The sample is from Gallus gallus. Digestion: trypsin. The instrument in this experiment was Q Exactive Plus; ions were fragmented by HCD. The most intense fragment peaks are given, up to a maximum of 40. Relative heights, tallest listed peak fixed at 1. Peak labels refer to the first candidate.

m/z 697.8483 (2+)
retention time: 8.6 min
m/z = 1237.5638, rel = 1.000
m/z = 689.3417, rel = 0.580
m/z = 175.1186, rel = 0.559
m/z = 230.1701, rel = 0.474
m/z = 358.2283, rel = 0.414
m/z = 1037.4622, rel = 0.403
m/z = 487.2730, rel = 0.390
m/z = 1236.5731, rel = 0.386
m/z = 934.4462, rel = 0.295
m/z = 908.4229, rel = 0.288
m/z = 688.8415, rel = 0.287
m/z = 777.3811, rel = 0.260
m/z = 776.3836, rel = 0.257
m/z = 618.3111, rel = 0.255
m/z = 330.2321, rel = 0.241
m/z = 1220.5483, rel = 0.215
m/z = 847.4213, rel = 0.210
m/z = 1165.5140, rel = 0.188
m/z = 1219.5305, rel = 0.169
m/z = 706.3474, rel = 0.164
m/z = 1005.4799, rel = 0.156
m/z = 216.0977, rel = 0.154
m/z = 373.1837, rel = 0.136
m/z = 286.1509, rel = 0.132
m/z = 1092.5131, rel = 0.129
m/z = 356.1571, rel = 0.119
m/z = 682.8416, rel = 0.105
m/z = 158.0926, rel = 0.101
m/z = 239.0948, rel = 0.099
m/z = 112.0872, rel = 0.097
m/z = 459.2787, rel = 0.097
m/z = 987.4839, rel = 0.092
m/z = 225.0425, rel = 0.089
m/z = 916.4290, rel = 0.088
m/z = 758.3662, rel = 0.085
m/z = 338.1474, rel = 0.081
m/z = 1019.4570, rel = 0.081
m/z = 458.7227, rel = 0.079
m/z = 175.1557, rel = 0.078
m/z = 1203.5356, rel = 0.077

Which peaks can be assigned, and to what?
175.1186 -> y1 +R | 706.3474 -> y7 | 777.3811 -> y8 +A | 908.4229 -> y9 +M | 1037.4622 -> y10 +E | 358.2283 -> b1 +[+229.1629]-Q | 487.2730 -> b2 +E | 618.3111 -> b3 +M | 689.3417 -> b4 +A | 776.3836 -> b5 +S | 847.4213 -> b6 +A | 934.4462 -> b7 +S | 1005.4799 -> b8 +A | 1092.5131 -> b9 +S | 158.0926 -> y1-NH3 | 286.1509 -> y2-NH3 | 373.1837 -> y3-NH3 | 1019.4570 -> y10-H2O | 758.3662 -> b5-H2O | 916.4290 -> b7-H2O | 987.4839 -> b8-H2O | 1203.5356 -> b10-NH3 | 330.2321 -> a1 | 459.2787 -> a2 | 688.8415 -> precursor-H2O 2+ | 216.0977 -> int(SQ) | 112.0872 -> imm R-NH3 | 230.1701 -> tag ion

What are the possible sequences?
{"[+229.1629]-QEMASASASQR": "99%"}

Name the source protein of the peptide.
Heteroous nuclear ribonucleoprotein A1 (HNRNPA1, A0A8V0ZRC6), residues 184 to 194; it is shared, with other genes numbering 1.

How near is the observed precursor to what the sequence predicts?
Calc. m/z 697.8484, error -0.2 ppm.

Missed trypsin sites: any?
No missed sites.

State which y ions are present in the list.
y1, y7, y8, y9 and y10.